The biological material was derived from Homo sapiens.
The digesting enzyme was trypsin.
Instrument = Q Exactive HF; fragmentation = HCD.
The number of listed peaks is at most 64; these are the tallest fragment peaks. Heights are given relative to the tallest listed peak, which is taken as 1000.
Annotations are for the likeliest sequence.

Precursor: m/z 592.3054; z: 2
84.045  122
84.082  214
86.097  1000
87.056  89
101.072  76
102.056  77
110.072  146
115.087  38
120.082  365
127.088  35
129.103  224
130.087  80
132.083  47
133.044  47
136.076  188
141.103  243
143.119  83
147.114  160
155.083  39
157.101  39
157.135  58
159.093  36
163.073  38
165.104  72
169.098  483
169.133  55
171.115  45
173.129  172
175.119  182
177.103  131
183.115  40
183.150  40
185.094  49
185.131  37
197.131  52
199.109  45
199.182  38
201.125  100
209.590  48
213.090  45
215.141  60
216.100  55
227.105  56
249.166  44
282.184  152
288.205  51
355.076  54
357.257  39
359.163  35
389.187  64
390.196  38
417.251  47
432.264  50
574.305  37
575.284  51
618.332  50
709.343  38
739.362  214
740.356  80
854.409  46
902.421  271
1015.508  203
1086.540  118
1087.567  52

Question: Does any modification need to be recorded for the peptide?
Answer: Yes. Modification(s): carbamidomethylation on C6.

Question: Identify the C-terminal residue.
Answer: It is arginine (R).

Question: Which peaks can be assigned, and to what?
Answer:
86.097 L/I immonium
120.082 F immonium
133.044 C(cam) immonium
136.076 Y immonium
141.103 a2
157.135 int(AL-CO)
169.098 b2
173.129 int(SI-CO)
175.119 y1
183.115 int(SI-H2O)
185.131 int(AL)
201.125 int(SI)
282.184 b3
288.205 y2
432.264 y4
574.305 b5-H2O
739.362 y6
902.421 y7
1015.508 y8
1086.540 y9

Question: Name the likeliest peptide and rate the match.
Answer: PALYFC(+57.02)GSIR
P(correct): 0.99
Close rivals: none found

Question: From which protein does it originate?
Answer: 5-hydroxymethyl-dUMP N-hydrolase (DNPH1, O43598), residues 21 to 30.

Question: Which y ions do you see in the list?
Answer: y1, y2, y4, y6, y7, y8 and y9.

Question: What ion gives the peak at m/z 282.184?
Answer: m/z 282.184 represents b3, namely the first 3 residues (PAL), charge 1+.

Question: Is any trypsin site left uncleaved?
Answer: There are none.